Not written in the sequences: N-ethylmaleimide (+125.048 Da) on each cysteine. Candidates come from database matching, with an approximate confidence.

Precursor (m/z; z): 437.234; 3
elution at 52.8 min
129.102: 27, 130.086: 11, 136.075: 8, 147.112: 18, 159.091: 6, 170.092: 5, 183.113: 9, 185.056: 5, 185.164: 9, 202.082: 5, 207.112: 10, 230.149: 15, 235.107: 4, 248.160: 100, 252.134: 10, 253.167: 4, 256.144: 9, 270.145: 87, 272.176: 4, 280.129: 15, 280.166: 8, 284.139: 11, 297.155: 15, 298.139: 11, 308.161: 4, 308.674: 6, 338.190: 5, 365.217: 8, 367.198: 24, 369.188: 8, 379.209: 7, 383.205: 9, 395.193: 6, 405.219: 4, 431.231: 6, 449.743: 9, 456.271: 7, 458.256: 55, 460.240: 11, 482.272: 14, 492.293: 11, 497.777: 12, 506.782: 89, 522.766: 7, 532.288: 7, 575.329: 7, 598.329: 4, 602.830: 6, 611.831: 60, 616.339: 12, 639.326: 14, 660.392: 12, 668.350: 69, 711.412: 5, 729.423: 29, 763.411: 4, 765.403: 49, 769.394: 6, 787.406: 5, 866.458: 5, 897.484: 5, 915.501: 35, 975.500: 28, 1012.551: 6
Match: SN(-nh3)LPWLRPDTK
Posterior probability: 0.65
Measured neutral mass: 1308.680 Da
Interpreted peaks:
129.102: 27 <y1-H2O>, 130.086: 11 <y1-NH3>, 136.075: 8 <none>, 147.112: 18 <y1>, 159.091: 6 <immonium W>, 170.092: 5 <none>, 183.113: 9 <none>, 185.056: 5 <b2>, 185.164: 9 <none>, 202.082: 5 <none>, 207.112: 10 <none>, 230.149: 15 <y2-H2O>, 235.107: 4 <none>, 248.160: 100 <y2>, 252.134: 10 <none>, 253.167: 4 <none>, 256.144: 9 <PW-CO internal>, 270.145: 87 <a3>, 272.176: 4 <none>, 280.129: 15 <b3-H2O>, 280.166: 8 <none>, 284.139: 11 <PW internal>, 297.155: 15 <none>, 298.139: 11 <b3>, 308.161: 4 <N(-nh3)LP internal>, 308.674: 6 <y5 2+>, 338.190: 5 <y8 3+>, 365.217: 8 <y6 2+>, 367.198: 24 <a4>, 369.188: 8 <RPD internal>, 379.209: 7 <none>, 383.205: 9 <none>, 395.193: 6 <b4>, 405.219: 4 <none>, 431.231: 6 <precursor-H2O 3+>, 449.743: 9 <y7-NH3 2+>, 456.271: 7 <WLR internal>, 458.256: 55 <y7 2+>, 460.240: 11 <y4>, 482.272: 14 <LRPD internal>, 492.293: 11 <none>, 497.777: 12 <y8-H2O 2+>, 506.782: 89 <y8 2+>, 522.766: 7 <b9-H2O 2+>, 532.288: 7 <none>, 575.329: 7 <none>, 598.329: 4 <y5-H2O>, 602.830: 6 <y10-H2O 2+>, 611.831: 60 <y10 2+>, 616.339: 12 <y5>, 639.326: 14 <none>, 660.392: 12 <none>, 668.350: 69 <none>, 711.412: 5 <y6-H2O>, 729.423: 29 <y6>, 763.411: 4 <none>, 765.403: 49 <PWLRPD internal>, 769.394: 6 <none>, 787.406: 5 <none>, 866.458: 5 <none>, 897.484: 5 <none>, 915.501: 35 <y7>, 975.500: 28 <none>, 1012.551: 6 <y8>

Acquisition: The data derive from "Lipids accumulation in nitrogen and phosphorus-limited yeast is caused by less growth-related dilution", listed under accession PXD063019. Species in the dataset: Yarrowia lipolytica and Rhodotorula toruloides. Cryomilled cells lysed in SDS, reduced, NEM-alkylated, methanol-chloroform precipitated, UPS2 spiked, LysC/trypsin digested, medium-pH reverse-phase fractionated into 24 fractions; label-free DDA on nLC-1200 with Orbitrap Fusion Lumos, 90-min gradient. Experimental condition: strain: IFO0880; material: cells; method: label-free data-dependent acquisition, Orbitrap Fusion Lumos. Peptides were produced with trypsin as the protease. Note that fragmentation was by HCD.